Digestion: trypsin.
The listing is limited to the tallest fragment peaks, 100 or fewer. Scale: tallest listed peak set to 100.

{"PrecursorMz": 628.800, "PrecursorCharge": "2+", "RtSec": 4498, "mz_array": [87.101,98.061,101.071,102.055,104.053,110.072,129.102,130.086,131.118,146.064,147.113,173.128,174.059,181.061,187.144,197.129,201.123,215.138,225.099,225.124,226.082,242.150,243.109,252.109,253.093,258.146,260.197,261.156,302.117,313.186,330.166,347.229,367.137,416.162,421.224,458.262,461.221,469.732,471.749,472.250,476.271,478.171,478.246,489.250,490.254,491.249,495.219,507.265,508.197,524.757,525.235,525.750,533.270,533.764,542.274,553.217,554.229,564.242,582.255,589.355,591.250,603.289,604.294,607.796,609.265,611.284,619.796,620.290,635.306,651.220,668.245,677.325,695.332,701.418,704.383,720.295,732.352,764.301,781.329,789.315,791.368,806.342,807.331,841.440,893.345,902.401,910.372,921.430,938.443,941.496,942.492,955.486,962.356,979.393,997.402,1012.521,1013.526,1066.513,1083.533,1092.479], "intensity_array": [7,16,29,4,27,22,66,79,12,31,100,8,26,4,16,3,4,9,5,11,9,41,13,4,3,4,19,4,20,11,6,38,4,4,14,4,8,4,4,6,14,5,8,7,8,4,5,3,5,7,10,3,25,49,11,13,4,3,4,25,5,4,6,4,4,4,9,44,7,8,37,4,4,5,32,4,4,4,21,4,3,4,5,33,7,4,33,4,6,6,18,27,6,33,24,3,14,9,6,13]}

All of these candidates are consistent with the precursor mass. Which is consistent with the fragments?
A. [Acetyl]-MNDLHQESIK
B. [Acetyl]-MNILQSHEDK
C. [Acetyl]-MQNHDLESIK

It is C, [Acetyl]-MQNHDLESIK. The counts of b and y ions that match are 10 for A, 4 for B and 20 for C.

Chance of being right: 0.99
Assigned peaks: {"147.113": "y1+", "260.197": "y2+", "347.229": "y3+", "476.271": "y4+", "589.355": "y5+", "704.383": "y6+", "841.440": "y7+", "421.224": "y7++", "955.486": "y8+", "478.246": "y8++", "1083.533": "y9+", "542.274": "y9++", "174.059": "b1+", "302.117": "b2+", "416.162": "b3+", "553.217": "b4+", "668.245": "b5+", "781.329": "b6+", "910.372": "b7+", "997.402": "b8+", "129.102": "y1-H2O+", "130.086": "y1-NH3+", "458.262": "y4-H2O+", "469.732": "y8-NH3++", "1066.513": "y9-NH3+", "533.270": "y9-H2O++", "533.764": "y9-NH3++", "651.220": "b5-NH3+", "764.301": "b6-NH3+", "893.345": "b7-NH3+", "979.393": "b8-H2O+", "1092.479": "b9-H2O+", "146.064": "a1+", "619.796": "precursor-H2O++", "620.290": "precursor-NH3++", "173.128": "int(SI-CO)", "201.123": "int(SI)", "225.099": "int(HD-CO)", "243.109": "int(QN)", "252.109": "int(NH)", "253.093": "int(HD)", "330.166": "int(LES)", "367.137": "int(NHD)", "495.219": "int(HDLE)", "101.071": "immonium Q", "102.055": "immonium E", "104.053": "immonium M", "110.072": "immonium H"}
Another precursor seems to contribute: IQAPLQNPMNK (2+, m/z 627.34): b2+ 242.150, y2+ 261.156, b3+ 313.186, y4+ 489.250, y5+ 603.289, y9+ 1012.521